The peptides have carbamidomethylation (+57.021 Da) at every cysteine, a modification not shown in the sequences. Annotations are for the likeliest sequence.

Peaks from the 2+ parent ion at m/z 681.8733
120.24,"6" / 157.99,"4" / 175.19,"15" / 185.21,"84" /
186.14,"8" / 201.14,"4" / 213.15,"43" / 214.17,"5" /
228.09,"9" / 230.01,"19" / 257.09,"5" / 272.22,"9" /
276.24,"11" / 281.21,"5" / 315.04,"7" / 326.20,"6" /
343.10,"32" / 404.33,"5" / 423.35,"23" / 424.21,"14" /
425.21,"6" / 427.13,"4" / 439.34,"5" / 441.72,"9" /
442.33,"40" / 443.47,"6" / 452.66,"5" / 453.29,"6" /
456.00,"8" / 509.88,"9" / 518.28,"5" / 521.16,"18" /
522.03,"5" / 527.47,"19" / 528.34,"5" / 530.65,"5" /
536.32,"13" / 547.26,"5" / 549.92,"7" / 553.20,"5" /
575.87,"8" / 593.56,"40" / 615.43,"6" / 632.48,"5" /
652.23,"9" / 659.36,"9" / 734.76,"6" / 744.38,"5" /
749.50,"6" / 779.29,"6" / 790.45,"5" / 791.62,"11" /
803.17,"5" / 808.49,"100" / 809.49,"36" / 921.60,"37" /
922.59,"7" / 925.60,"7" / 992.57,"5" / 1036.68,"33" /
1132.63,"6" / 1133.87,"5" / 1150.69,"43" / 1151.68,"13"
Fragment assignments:
175.19 y1 +R
276.24 y2 +T
423.35 y3 +F
536.32 y4 +I
593.56 y5 +G
808.49 y7 +QS
921.60 y8 +I
1036.68 y9 +D
1150.69 y10 +N
575.87 y10^2+
632.48 y11^2+ +L
213.15 b2 +VL
442.33 b4 +ND
790.45 y7-H2O
509.88 y9-H2O^2+
1132.63 y10-H2O
185.21 a2
527.47 a5
120.24 F immonium
443.47 b4 isotope
809.49 y7 isotope
1151.68 y10 isotope
ID: VLNDIQSGIFTR
Reliability: high
Mods: none
Theoretical neutral mass: 1361.7303 Da
Precursor error: +1.3 ppm
Share of listed intensity explained: 65%
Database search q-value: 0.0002
From protein: Ketol-acid reductoisomerase (NADP(+)) (ilvC, A9VZF3)

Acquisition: The sample under study is from Methylorubrum extorquens PA1. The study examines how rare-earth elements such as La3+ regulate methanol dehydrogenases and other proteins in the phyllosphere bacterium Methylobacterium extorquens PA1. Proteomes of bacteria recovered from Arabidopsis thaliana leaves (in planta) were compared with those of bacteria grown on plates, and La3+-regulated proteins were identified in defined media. Recorded for this sample: strain: PA1; material: bacterial cells. Peptides were produced with trypsin as the protease. Acquisition details: instrument Orbitrap Fusion, fragmentation HCD. Fragment tolerance: 0.5 m/z.